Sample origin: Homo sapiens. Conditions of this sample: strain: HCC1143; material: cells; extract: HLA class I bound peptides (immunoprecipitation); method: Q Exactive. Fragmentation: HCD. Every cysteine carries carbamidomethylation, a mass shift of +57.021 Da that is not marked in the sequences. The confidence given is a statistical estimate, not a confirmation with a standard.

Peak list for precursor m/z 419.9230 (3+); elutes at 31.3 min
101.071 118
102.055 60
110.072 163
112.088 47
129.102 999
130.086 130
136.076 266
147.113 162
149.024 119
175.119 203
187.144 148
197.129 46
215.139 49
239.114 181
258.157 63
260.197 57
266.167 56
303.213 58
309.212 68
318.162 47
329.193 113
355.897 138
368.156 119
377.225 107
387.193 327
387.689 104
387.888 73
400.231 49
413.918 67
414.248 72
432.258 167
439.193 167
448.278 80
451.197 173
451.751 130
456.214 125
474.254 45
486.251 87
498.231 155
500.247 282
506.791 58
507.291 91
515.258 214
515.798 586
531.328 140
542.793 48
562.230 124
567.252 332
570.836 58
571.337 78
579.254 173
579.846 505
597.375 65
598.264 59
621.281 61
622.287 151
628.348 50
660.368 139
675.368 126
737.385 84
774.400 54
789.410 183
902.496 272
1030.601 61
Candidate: VKKLEEVERK (99%)
Monoisotopic mass: 1256.7452 Da; Matched intensity: 43%; Backbone bonds with an ion: 9 of 9; Protein: Eukaryotic translation initiation factor 3 subunit A (EIF3A, Q14152); Organism: Homo sapiens; Residues whose order the peaks leave open: none
What each peak is:
- 102.055: E immonium
- 112.088: R-NH3 immonium
- 129.102: y1-H2O
- 130.086: y1-NH3
- 147.113: y1
- 266.167: y4++
- 303.213: y2
- 413.918: parent-H2O+++
- 414.248: parent-NH3+++
- 432.258: y3
- 451.751: y7++
- 506.791: y8-H2O++
- 507.291: y8-NH3++
- 515.798: y8++
- 531.328: y4
- 570.836: y9-H2O++
- 571.337: y9-NH3++
- 579.846: y9++
- 660.368: y5
- 789.410: y6
- 902.496: y7